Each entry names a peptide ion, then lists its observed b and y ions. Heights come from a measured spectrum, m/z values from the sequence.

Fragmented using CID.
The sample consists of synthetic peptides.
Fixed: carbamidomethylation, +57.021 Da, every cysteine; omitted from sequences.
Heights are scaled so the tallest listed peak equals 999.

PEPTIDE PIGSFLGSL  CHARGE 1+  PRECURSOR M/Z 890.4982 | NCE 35
[
268.166	81 "b3"
355.198	81 "b4"
389.239	61 "y4"
502.266	394 "b5"
536.308	131 "y5"
615.350	999 "b6"
623.340	40 "y6"
672.372	192 "b7"
680.361	172 "y7"
759.404	414 "b8"
793.445	40 "y8"
]

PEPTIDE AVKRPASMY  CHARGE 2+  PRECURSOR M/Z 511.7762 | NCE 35
[
171.113	100 "b2"
182.081	190 "y1"
299.208	10 "b3"
312.203	20 "b6²⁺"
313.122	190 "y2"
355.719	30 "b7²⁺"
400.154	60 "y3"
421.239	629 "b8²⁺"
426.723	999 "y7²⁺"
455.309	430 "b4"
471.191	20 "y4"
476.258	260 "y8²⁺"
552.362	20 "b5"
568.244	370 "y5"
623.399	270 "b6"
710.431	190 "b7"
724.345	430 "y6"
841.471	420 "b8"
852.440	589 "y7"
]

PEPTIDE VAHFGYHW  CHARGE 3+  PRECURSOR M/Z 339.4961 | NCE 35
[
205.097	30 "y1"
308.172	30 "b3"
355.158	50 "y5²⁺"
406.696	80 "b7²⁺"
423.688	50 "y6²⁺"
459.206	999 "y7²⁺"
562.241	20 "y4"
709.309	20 "y5"
]